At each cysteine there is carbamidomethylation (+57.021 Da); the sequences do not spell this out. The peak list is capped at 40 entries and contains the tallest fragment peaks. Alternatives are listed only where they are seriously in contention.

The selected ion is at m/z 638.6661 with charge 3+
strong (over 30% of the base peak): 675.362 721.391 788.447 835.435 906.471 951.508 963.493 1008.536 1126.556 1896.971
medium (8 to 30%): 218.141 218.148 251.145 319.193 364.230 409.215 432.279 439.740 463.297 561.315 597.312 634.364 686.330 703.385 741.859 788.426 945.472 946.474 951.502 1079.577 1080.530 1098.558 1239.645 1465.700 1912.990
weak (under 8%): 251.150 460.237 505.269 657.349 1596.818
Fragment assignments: 218.148 = y2+, 319.193 = y3+, 432.279 = y4+, 561.315 = y5+, 675.362 = y6+, 788.447 = y7+, 951.508 = y8+, 1008.536 = y9+, 1079.577 = y10+, 597.312 = y11++, 251.150 = b2+, 364.230 = b3+, 463.297 = b4+, 634.364 = b7+, 721.391 = b8+, 835.435 = b9+, 906.471 = b10+, 963.493 = b11+, 1126.556 = b12+, 1239.645 = b13+, 741.859 = b15++, 657.349 = y6-H2O+, 703.385 = b8-H2O+, 409.215 = b9-H2O++, 945.472 = b11-H2O+, 946.474 = b11-NH3+, 1465.700 = b15-NH3+, 1098.558 = a12+
Assignment: IHIVGGGSNAGYLNELTAK
ID confidence: confident
Mods: none; Elemental formula: C84H136N24O27; Monoisotopic mass: 1913.0007 Da; Error: -12.6 ppm; Precursor neutral mass: 1912.976 Da; Order taken from the database: I1-H2, A18-K19

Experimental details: Digested with trypsin.